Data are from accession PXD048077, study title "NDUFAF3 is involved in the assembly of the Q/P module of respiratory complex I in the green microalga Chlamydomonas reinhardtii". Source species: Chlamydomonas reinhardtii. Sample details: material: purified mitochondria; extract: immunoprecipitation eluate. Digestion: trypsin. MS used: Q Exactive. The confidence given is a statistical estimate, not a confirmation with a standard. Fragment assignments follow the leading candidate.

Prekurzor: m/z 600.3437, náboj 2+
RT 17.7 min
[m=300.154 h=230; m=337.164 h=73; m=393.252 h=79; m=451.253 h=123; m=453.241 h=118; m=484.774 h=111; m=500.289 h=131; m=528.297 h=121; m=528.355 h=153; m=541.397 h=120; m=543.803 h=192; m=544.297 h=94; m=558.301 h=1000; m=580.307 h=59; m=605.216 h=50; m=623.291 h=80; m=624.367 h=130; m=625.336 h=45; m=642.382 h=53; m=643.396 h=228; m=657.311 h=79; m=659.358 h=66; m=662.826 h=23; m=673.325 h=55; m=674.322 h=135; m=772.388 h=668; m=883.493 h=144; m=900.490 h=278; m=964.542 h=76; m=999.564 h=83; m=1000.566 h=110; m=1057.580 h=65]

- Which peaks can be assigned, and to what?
    337.164 y6²⁺
  500.289 y9²⁺
  543.803 y10²⁺
  558.301 y5
  624.367 b6-H2O
  642.382 b6
  673.325 y6
  772.388 y7
  900.490 y8
  999.564 y9

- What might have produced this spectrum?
  LSVKVDPASQR (very high)

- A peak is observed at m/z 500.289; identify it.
  m/z 500.289 = y9²⁺; the last 9 residues (VKVDPASQR), charge 2+.

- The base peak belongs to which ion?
  m/z 558.301 is identified as y5, representing the last 5 residues (PASQR), charge 1+.

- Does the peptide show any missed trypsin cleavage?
  1, on the C-terminal side of K4.